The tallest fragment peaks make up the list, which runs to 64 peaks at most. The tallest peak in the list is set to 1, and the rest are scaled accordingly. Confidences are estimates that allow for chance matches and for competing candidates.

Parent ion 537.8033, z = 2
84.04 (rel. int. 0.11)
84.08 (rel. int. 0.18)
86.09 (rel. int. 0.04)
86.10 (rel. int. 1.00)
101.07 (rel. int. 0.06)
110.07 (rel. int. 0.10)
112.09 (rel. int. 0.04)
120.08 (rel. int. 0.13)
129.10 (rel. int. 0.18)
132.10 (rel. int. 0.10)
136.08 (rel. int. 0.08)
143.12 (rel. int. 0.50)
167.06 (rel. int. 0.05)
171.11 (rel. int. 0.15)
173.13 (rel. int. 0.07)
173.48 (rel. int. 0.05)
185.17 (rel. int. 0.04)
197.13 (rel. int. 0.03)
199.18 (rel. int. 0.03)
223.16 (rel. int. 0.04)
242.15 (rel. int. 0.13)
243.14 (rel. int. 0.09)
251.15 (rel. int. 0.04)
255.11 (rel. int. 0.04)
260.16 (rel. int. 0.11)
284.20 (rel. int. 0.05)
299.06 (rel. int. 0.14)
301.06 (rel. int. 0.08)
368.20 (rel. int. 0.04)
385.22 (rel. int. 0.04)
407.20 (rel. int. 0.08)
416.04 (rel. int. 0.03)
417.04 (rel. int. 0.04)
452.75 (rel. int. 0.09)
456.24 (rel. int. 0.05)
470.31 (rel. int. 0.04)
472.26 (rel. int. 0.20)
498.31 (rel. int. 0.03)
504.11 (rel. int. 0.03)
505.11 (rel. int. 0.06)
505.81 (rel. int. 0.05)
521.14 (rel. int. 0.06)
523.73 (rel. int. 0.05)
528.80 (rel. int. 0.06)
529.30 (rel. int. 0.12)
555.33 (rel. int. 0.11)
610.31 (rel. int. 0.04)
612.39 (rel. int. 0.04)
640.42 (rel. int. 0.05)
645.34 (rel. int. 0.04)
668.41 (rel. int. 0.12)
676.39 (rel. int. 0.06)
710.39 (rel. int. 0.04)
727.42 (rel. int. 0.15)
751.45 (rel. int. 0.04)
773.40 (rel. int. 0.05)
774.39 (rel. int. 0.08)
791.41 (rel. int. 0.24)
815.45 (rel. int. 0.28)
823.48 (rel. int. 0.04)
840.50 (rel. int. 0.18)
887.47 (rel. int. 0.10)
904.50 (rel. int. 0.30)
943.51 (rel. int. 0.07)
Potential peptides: {"GLLDRIM[+15.9949]QL": 0.99}
Modified residues: oxidation on M7 | Chemical formula: C46H83N13O14S | Error: +1.6 ppm | Cleavages seen: 7 of 8 | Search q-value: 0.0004 | Precursor neutral mass: 1073.592 Da
What each peak is:
84.04 imm. Q-NH3
86.10 imm. L/I
101.07 imm. Q
112.09 imm. R-NH3
132.10 y1
143.12 a2
171.11 b2
242.15 y2-H2O
243.14 y2-NH3
260.16 y2
284.20 b3
385.22 internal LDR
407.20 y3
452.75 y7^2+
472.26 b8^2+
498.31 internal LLDR
505.81 prec-CH4SO^2+
528.80 prec-H2O^2+
529.30 prec-NH3^2+
555.33 b5
612.39 y5-CH4SO
640.42 a6
668.41 b6
676.39 y5
727.42 y6-CH4SO
751.45 b7-CH4SO
773.40 y6-H2O
774.39 y6-NH3
791.41 y6
815.45 b7
840.50 y7-CH4SO
887.47 y7-NH3
904.50 y7
943.51 b8

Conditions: Taxon: Homo sapiens. Recorded for this sample: run type: fraction series; strain: SK-N-MC expressing HLA-A*02:01; material: cells; health: Ewing sarcoma; treatment: interferon gamma; dose: 100 IU/mL; time: 24 h; extract: HLA class I peptides (bb7.2 immunoprecipitation); fraction: 7. Was there a digestion step? No, the peptides were measured without protease treatment. Spectra were recorded on Orbitrap Fusion using HCD fragmentation.